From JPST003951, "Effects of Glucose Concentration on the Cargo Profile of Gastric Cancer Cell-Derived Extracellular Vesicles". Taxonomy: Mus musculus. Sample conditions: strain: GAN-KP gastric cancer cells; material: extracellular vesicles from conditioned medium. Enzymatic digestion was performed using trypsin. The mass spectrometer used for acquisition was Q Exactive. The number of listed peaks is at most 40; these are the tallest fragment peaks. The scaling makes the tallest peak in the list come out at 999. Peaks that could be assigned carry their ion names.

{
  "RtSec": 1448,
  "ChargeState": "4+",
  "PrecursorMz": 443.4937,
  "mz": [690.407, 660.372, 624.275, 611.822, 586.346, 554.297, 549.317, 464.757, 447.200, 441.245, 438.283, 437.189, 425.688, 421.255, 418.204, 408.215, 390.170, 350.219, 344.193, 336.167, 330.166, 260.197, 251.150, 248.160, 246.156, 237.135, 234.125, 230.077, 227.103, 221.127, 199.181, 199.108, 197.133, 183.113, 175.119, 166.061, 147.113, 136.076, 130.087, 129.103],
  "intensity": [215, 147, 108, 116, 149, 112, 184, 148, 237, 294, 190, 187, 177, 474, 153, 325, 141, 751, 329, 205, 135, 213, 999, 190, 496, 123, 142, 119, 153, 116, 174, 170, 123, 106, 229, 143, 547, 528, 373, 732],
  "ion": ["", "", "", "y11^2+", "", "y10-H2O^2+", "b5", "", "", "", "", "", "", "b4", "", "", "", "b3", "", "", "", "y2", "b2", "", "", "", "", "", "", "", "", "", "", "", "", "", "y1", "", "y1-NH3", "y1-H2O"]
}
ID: LHVAQPENDSHVALLK (confidence 90%)
Matched intensity: 43%
Source protein: GPI inositol-deacylase (Pgap1, Q3UUQ7)
Taxon: Mus musculus
Stretches of unproven order: L1-H2, P6-L14